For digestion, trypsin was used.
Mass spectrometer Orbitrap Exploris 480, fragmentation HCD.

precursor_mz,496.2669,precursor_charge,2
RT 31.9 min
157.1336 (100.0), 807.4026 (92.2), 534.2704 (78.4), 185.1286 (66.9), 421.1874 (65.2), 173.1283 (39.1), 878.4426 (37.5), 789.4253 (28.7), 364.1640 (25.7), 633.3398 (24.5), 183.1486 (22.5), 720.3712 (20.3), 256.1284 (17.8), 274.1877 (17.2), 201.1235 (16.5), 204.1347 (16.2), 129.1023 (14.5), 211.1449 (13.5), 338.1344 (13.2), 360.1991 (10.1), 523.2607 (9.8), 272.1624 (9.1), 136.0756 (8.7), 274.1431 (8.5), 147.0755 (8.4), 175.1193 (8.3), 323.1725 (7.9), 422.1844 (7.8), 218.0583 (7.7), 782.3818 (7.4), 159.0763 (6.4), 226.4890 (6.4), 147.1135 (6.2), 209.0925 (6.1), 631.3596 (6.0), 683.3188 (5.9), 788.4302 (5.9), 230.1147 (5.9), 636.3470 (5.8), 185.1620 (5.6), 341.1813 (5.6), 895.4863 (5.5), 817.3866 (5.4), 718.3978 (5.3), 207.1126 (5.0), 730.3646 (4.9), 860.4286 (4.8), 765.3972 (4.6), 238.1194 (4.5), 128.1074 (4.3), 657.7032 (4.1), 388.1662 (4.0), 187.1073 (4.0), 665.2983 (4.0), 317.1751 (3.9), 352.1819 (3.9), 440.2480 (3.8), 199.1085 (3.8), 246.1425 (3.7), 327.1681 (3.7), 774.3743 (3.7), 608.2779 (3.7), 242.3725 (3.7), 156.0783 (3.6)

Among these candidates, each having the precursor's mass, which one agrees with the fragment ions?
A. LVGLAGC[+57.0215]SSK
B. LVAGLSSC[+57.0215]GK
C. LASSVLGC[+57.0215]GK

Answer: C (LASSVLGC[+57.0215]GK). Ion matches (b and y): 2 for A, 4 for B and 12 for C.

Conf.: high
Ion assignments: 147.11 (y1), 204.13 (y2), 364.16 (y3), 421.19 (y4), 534.27 (y5), 633.34 (y6), 317.18 (y6^2+), 720.37 (y7), 807.40 (y8), 878.44 (y9), 185.13 (b2), 272.16 (b3), 129.10 (y1-H2O), 187.11 (y2-NH3), 860.43 (y9-H2O), 341.18 (b4-H2O), 440.25 (b5-H2O), 157.13 (a2), 159.08 (internal AS), 218.06 (internal GC[+57.0215]), 388.17 (internal LGC[+57.0215]G)